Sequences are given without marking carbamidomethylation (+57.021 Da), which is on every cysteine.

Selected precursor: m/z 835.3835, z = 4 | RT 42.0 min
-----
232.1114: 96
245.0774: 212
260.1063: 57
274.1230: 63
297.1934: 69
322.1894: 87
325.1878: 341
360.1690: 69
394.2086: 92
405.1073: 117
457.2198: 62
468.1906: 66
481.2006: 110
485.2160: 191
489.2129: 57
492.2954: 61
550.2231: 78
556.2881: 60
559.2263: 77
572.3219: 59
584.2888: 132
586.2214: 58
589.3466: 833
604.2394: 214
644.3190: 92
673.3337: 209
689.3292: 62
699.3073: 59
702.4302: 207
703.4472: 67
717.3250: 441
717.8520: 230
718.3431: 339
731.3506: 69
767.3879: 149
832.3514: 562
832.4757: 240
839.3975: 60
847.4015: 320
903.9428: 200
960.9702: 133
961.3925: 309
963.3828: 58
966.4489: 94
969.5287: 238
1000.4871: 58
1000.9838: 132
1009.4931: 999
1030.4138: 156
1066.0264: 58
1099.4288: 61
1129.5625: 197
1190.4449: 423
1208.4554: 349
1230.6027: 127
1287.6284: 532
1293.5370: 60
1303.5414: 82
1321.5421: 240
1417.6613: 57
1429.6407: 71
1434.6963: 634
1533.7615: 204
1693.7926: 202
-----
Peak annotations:
322.1894 y2 +FR
492.2954 y4 +GL
589.3466 y5 +P
702.4302 y6 +L
969.5287 y8 +H[+15.9949]N
1129.5625 y9 +C
1230.6027 y10 +T
1287.6284 y11 +G
644.3190 y11++
1434.6963 y12 +F
717.8520 y12++
1533.7615 y13 +V
767.3879 y13++
1693.7926 y14 +C
847.4015 y14++
903.9428 y15++ +I
960.9702 y16++ +N
1009.4931 y17++ +P
673.3337 y17+++
1066.0264 y18++ +L
360.1690 b3 +KAC
489.2129 b4 +E
604.2394 b5 +D
717.3250 b6 +I
832.3514 b7 +D
961.3925 b8 +E
481.2006 b8++
1208.4554 b10 +CS
1321.5421 b11 +L
572.3219 y5-NH3
1417.6613 y12-NH3
1000.4871 y17-H2O++
1000.9838 y17-NH3++
699.3073 b6-H2O
1190.4449 b10-H2O
1303.5414 b11-H2O
689.3292 a6
232.1114 int. CV-CO
245.0774 int. ED
260.1063 int. CV
274.1230 int. IC
325.1878 int. LPN
405.1073 int. CED
485.2160 int. PNIC
584.2888 int. PNICV
731.3506 int. PNICVF
Best hit: KACEDIDECSLPNICVFGTCH[+15.9949]NLPGLFR
Chance of being right: 0.50

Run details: Sample from Sus scrofa domesticus. Sample conditions: material: decellularized heart extracellular matrix hydrogel. Proteolysis was carried out with trypsin. Spectra were acquired by HCD fragmentation; the instrument was Q Exactive HF.